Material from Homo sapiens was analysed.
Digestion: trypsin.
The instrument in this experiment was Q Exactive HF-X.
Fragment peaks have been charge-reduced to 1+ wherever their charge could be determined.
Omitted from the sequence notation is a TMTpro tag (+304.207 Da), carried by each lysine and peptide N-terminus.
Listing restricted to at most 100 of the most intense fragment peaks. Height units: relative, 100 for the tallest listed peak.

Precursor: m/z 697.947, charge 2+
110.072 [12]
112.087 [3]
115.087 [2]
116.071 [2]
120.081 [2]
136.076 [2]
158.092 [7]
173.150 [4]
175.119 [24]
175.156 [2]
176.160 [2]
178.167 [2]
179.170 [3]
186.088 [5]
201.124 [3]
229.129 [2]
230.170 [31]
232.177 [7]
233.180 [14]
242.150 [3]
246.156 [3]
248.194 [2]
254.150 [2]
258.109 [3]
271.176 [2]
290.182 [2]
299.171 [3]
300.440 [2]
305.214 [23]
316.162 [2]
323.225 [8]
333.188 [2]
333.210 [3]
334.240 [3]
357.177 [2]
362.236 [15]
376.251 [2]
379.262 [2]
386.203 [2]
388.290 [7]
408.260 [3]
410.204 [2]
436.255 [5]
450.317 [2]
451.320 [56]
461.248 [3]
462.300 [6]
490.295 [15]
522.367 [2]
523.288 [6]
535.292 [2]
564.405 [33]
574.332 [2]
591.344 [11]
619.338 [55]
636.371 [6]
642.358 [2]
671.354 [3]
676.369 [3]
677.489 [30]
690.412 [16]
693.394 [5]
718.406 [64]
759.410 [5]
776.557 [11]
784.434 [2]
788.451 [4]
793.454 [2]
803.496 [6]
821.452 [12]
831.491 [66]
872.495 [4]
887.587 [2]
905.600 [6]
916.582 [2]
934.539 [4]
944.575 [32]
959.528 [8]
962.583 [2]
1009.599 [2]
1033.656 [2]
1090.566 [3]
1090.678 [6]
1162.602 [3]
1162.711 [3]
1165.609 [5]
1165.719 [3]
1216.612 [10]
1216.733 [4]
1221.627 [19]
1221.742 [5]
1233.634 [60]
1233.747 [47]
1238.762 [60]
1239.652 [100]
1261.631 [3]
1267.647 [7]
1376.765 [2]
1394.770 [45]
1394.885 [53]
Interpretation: GQEVLIK
ID confidence: 0.99
Modifications: only the fixed ones
Elemental formula: C51[13C]14H113N11[15N]4O17
Calculated mass: 1393.8790 Da
Taxon: Homo sapiens
Observed mass: 1393.879 Da
Ions assigned: 305.214 = intact tag; 334.240 = a1+; 357.177 = QEV internal; 362.236 = b1+; 451.320 = y1+; 462.300 = a2+; 490.295 = b2+; 564.405 = y2+; 591.344 = a3+; 619.338 = b3+; 677.489 = y3+; 690.412 = a4+; 718.406 = b4+; 776.557 = y4+; 803.496 = a5+; 831.491 = b5+; 887.587 = y5-H2O+; 905.600 = y5+; 916.582 = a6+; 944.575 = b6+; 1033.656 = y6+; 1394.885 = parent+